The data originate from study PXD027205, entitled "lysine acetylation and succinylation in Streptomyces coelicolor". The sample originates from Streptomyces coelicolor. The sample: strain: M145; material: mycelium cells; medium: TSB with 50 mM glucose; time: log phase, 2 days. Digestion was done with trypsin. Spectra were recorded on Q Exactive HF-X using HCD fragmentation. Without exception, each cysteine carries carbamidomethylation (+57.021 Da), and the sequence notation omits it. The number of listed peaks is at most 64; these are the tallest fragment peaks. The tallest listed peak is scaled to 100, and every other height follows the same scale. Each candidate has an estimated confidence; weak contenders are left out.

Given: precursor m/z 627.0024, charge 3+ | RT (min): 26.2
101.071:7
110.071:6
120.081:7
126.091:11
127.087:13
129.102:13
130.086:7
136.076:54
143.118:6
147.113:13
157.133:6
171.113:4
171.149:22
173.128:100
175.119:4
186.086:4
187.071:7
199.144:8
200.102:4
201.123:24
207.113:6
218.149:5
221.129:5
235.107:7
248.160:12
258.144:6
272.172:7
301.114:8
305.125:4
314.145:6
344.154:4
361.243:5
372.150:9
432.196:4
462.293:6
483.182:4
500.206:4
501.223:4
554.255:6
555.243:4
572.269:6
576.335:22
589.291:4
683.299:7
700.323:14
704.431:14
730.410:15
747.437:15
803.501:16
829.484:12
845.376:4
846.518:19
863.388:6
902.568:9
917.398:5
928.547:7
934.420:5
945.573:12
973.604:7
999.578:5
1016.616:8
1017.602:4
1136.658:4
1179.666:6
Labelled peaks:
101.071,Imm-Q
129.102,y1-H2O
130.086,y1-NH3
136.076,Imm-Y
143.118,int. LG-CO
147.113,y1
171.113,int. LG
171.149,int. VV-CO
173.128,a2
186.086,int. NA
187.071,int. GE
199.144,int. VV
200.102,int. AQ
201.123,b2
207.113,int. YA-CO
235.107,int. YA
248.160,y2
258.144,b3
301.114,int. GEN
314.145,int. NAQ
361.243,y3
372.150,int. GENA
462.293,y4
501.223,b5
554.255,b6-H2O
555.243,b6-NH3
572.269,b6
576.335,y5
683.299,b7-NH3
700.323,b7
730.410,y6-NH3
747.437,y6
829.484,y7-NH3
845.376,b8-H2O
846.518,y7
863.388,b8
917.398,b9-NH3
928.547,y8-NH3
934.420,b9
945.573,y8
999.578,y9-NH3
1016.616,y9
1179.666,y10
Assignment: SLGENAQYAVVK(+43.01)NTLTK (confidence 90%)
PTMs: carbamylation on K12; Elemental formula: C81H135N23O28; Monoisotopic mass: 1877.9847 Da; Precursor error: +0.4 ppm; Backbone bonds with an ion: 14 of 16; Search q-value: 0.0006; Observed mass: 1877.985 Da; Residues whose order the peaks leave open: S1-L2, E4-N5